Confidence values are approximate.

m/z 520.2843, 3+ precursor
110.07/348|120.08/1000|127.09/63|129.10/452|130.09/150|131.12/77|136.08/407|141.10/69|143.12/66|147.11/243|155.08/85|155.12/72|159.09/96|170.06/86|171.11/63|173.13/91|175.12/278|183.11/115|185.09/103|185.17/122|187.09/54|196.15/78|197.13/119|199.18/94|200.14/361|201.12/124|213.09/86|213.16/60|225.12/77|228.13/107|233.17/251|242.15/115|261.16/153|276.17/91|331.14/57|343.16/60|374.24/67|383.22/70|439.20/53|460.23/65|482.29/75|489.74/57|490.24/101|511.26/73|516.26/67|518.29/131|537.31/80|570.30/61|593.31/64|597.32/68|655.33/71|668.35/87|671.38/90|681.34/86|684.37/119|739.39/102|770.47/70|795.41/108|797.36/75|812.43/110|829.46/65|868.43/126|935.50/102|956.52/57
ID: FIINDWVK[+57.0215]THTK, probability 25%; else FIINDWVKTH[+57.0215]TK, probability 15%
The doubt is over which residue is modified.
Precursor neutral mass: 1557.831 Da
Peak assignments (best match): 120.08 is immonium F, 129.10 is y1-H2O+, 110.07 is immonium H, 233.17 is a2+, 147.11 is y1+, 261.16 is b2+, 130.09 is y1-NH3+, 159.09 is immonium W, 671.38 is y5+, 374.24 is b3+, 593.31 is y9++, 343.16 is int. IND, 956.52 is y7+

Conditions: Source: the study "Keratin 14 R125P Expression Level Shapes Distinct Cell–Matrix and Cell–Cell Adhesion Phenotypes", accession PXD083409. Species of origin: Homo sapiens. Sample conditions: material: integrin adhesion complexes from keratinocytes; time: 72 h culture; extract: DTBP-crosslinked integrin adhesion complex isolation, in-gel trypsin digestion. The protease used was trypsin. Mass spectrometer used: Q Exactive HF.